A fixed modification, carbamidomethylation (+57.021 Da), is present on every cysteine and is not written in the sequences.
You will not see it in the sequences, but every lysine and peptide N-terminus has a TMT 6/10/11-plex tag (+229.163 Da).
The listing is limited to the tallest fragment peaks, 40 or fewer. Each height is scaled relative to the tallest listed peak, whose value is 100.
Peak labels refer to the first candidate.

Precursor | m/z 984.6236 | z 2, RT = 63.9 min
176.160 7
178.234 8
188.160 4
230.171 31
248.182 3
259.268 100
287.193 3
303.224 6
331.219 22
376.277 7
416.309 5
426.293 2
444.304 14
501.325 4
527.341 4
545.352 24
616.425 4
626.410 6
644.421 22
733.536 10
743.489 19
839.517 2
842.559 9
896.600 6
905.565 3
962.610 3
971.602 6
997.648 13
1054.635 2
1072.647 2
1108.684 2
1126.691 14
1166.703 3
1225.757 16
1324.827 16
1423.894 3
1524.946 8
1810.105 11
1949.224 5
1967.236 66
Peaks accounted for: 376.277: y1 +K | 733.536: y2 +K | 896.600: y3 +Y | 997.648: y4 +T | 1126.691: y5 +E | 1225.757: y6 +V | 1324.827: y7 +V | 1423.894: y8 +V | 1524.946: y9 +T | 331.219: b1 +T | 444.304: b2 +I | 545.352: b3 +T | 644.421: b4 +V | 743.489: b5 +V | 842.559: b6 +V | 971.602: b7 +E | 1072.647: b8 +T | 1108.684: y5-H2O | 426.293: b2-H2O | 527.341: b3-H2O | 626.410: b4-H2O | 1054.635: b8-H2O | 303.224: a1 | 416.309: a2 | 616.425: a4 | 230.171: whole tag
Proposed sequence: TITVVVETYKK
Confidence: 99%
Chemical formula: C83[13C]12H161N16[15N]3O24 | Precursor error: +2.6 ppm | Matched intensity: 55% | Backbone bonds with an ion: 10 of 10 | Protein's organism: Bacillus subtilis | Measured neutral mass: 1967.233 Da

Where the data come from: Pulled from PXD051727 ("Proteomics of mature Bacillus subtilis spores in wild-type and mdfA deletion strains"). Taxon: Bacillus subtilis PY79. The digesting enzyme was trypsin. The mass spectrometer used for acquisition was Orbitrap Fusion.